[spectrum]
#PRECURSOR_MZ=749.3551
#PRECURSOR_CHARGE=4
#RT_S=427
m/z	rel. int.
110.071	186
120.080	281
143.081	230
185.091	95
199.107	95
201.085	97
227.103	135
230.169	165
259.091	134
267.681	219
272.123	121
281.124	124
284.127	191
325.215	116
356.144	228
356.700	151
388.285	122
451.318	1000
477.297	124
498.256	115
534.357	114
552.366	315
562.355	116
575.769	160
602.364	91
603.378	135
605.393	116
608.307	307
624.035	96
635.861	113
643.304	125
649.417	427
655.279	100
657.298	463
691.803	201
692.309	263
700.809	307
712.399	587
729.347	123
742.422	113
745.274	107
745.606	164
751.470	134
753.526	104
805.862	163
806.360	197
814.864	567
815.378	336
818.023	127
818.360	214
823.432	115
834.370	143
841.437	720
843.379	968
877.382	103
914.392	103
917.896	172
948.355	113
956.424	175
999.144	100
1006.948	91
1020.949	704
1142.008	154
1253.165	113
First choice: (+304.21)-ATFGC(+57.02)HDGYSLDGPEEIEC(+57.02)TK(+304.21)
Confidence in the match: very high
Elemental formula: C116[13C]14H198N28[15N]4O44S2
Share of listed intensity explained: 63%
Backbone bonds with an ion: 12 of 20
Taxon: Homo sapiens
Residues the ladder does not order: A1-T2, F3-G8, L11-D12, P14-E15
Peak labels:
110.071: immonium H
120.080: immonium F
199.107: int PE-CO
227.103: int PE
259.091: int EE
267.681: y2-H2O++
356.144: int PEE
356.700: y3++
451.318: y1
477.297: b2
534.357: y2-H2O
552.366: y2
575.769: b8++
657.298: b9++
691.803: b10-H2O++
692.309: b10-H2O++ iso1
700.809: b10++
712.399: y3
805.862: b12-H2O++
806.360: b12-H2O++ iso1
814.864: b12++
823.432: y4-H2O
834.370: b13-H2O++
841.437: y4
843.379: b13++
956.424: b15++
1020.949: b16++
1142.008: b18++

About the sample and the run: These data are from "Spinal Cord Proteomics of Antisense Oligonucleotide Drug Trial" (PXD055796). Sample organism: Homo sapiens. Sample details: run type: fraction series; material: spinal cord tissue; extract: high-pH reversed-phase peptide fraction; fraction: 55. Proteins were digested with trypsin. The peptide ions were fragmented by HCD; the mass spectrometer was Orbitrap Astral.